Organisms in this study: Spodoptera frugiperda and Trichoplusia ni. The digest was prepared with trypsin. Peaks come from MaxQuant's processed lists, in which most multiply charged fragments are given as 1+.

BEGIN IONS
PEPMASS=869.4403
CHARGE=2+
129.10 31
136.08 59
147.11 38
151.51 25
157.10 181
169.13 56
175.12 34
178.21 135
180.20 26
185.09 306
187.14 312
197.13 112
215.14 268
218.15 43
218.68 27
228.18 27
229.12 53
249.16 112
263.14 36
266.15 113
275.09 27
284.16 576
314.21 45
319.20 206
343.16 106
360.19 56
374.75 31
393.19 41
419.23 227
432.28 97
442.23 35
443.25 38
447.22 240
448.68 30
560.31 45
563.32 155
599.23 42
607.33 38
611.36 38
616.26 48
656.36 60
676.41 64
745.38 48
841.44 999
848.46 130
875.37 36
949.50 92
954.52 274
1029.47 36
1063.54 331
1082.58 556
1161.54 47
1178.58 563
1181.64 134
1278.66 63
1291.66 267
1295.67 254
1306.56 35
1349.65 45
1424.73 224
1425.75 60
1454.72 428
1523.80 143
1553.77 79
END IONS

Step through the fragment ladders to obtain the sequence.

The uncharged mass of the precursor at m/z 869.4403 (2+) is 1736.866 Da.

y series | from C-terminus | start H2O + H+ (19.018):
y1 147.11: +128.09 = K
y2 218.15: +71.04 = A
y3 319.20: +101.05 = T
y4 432.28: +113.08 = L/I
y5 563.32: +131.04 = M
y6 676.41: +113.09 = L/I
y8 848.46: +172.05 = maybe D + G; order not shown
y9 949.50: +101.04 = T
y10 1063.54: +114.04 = N
y11 1178.58: +115.04 = D
y12 1291.66: +113.08 = L/I
y13 1454.72: +163.06 = Y
y14 1553.77: +99.05 = V
Interval from the last y ion to the full peptide (MH+): 184.10 = maybe A + L/I, or P + S; order not shown

b ladder as read from the N-terminus, with a proton (1.007) as the base:
b2 185.09: +184.08 = maybe P + S; order not shown
b3 284.16: +99.07 = V
b4 447.22: +163.06 = Y
b5 560.31: +113.09 = L/I

The steps fix [184.08 Da]VYLDNT[172.05 Da]LMLTAK, where a mass stands for residues that they leave open. L is written for L/I.

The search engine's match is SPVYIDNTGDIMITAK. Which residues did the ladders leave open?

The gap of 184.08 is SP, calculated 184.085.
The gap of 172.05 is GD, calculated 172.048.
Whole peptide: calculated 1736.865 Da, measured 1736.866.

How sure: confident
Peak assignments: 147.11 y1 | 218.15 y2 | 319.20 y3 | 432.28 y4 | 563.32 y5 | 676.41 y6 | 848.46 y8 | 949.50 y9 | 1063.54 y10 | 1178.58 y11 | 1291.66 y12 | 1454.72 y13 | 1553.77 y14 | 185.09 b2 | 284.16 b3 | 447.22 b4 | 560.31 b5 | 129.10 y1-H2O | 1161.54 y11-NH3 | 266.15 b3-H2O | 157.10 a2 | 419.23 a4 | 169.13 internal PV-CO | 187.14 internal IT-CO | 197.13 internal PV | 215.14 internal IT | 229.12 internal ID | 263.14 internal VY | 343.16 internal IDN | 360.19 internal PVY | 136.08 immonium Y